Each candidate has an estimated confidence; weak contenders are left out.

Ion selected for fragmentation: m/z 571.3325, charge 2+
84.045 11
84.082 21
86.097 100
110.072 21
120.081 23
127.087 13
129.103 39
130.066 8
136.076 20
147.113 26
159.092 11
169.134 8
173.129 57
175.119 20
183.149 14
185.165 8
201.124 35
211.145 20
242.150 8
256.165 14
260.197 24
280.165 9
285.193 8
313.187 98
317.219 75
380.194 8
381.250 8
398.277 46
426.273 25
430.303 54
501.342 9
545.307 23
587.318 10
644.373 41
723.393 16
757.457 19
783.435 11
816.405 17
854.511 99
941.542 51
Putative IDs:
- SLSPLVQLER, very strong
Formula: C50H88N14O16 | Precursor mass error: +0.2 ppm | Share of listed intensity explained: 40% | Bonds covered: 6 of 9 | Observed mass: 1140.650 Da | Residues whose order the peaks leave open: S1-L2, Q7-E9
Fragment assignments:
| m/z | ion |
|---|---|
| 84.045 | imm. E-H2O |
| 86.097 | imm. L/I |
| 173.129 | a2+ |
| 175.119 | y1+ |
| 201.124 | b2+ |
| 545.307 | y4+ |
| 644.373 | y5+ |
| 757.457 | y6+ |
| 854.511 | y7+ |
| 941.542 | y8+ |

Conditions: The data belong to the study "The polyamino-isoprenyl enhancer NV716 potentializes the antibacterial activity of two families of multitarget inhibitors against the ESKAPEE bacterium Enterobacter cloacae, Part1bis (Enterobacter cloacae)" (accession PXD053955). Derived from Enterobacter cloacae. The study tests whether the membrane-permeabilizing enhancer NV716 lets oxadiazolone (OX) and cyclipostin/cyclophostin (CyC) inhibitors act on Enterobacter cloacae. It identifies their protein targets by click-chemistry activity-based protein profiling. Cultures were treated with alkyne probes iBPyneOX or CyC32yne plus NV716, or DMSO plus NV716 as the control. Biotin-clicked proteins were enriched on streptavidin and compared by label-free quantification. Sample details: strain: ATCC 23355; material: cell lysate; extract: streptavidin enrichment of click-labelled proteins. Enzyme used for proteolysis: trypsin. MS instrument: Q Exactive Plus. The software merged each recognised isotope cluster into one peak at charge 1.